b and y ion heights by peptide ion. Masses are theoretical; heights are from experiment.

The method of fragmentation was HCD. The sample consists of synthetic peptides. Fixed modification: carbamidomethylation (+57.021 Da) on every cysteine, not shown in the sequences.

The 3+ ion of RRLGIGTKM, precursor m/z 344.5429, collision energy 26
<pre>
150.0583:31 y1
278.1533:2 y2
313.2095:8 b2
327.2139:6 b6²⁺
377.7378:24 b7²⁺
436.2224:3 y4
441.7852:100 b8²⁺
</pre>

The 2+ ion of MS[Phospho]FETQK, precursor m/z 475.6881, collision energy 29
<pre>
147.1128:77 y1
275.1714:28 y2
299.0461:20 b2
376.2191:100 y3
505.2617:64 y4
652.3301:67 y5
819.3284:47 y6
</pre>

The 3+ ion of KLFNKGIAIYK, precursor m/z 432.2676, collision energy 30
<pre>
147.1128:37 y1
212.1337:1 y3²⁺
242.1863:9 b2
247.6523:3 y4²⁺
310.1761:97 y2
316.2000:6 b5²⁺
344.7107:2 b6²⁺
389.2547:21 b3
396.7525:4 y7²⁺
401.2527:2 b7²⁺
423.2602:27 y3
453.7740:7 y8²⁺
494.2973:100 y4
503.2976:4 b4
527.3082:7 y9²⁺
607.3813:12 y5
631.3926:11 b5
664.4028:45 y6
688.4141:16 b6
792.4978:5 y7
801.4981:4 b7
872.5353:3 b8
906.5407:2 y8
985.6193:1 b9
</pre>

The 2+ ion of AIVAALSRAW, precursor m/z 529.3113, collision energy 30
<pre>
185.1284:65 b2
205.0972:41 y1
276.1343:6 y2
284.1969:37 b3
352.1979:2 y6²⁺
355.2340:15 b4
426.2711:10 b5
432.2354:10 y3
437.2507:3 y8²⁺
519.2674:37 y4
539.3552:2 b6
632.3515:48 y5
703.3886:82 y6
774.4257:100 y7
782.4883:8 b8
853.5254:9 b9
873.4941:56 y8
</pre>

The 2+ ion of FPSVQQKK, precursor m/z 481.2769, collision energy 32
<pre>
147.1128:7 y1
245.1284:7 b2
275.2078:3 y2
332.1605:2 b3
359.2163:5 y6²⁺
403.2664:3 y3
407.7427:100 y7²⁺
531.3250:6 y4
630.3933:8 y5
717.4254:39 y6
814.4781:15 y7
</pre>

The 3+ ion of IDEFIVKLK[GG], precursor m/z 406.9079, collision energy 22
<pre>
229.1183:48 b2
251.6710:2 y3²⁺
261.1557:28 y1
301.2052:5 y4²⁺
357.7473:7 y5²⁺
358.1609:21 b3
374.2398:21 y2
423.2420:1 b7²⁺
431.2815:24 y6²⁺
495.8028:4 y7²⁺
502.3347:48 y3
505.2293:55 b4
601.4032:100 y4
618.3134:11 b5
714.4872:41 y5
717.3818:2 b6
845.4767:4 b7
861.5557:23 y6
958.5608:1 b8
</pre>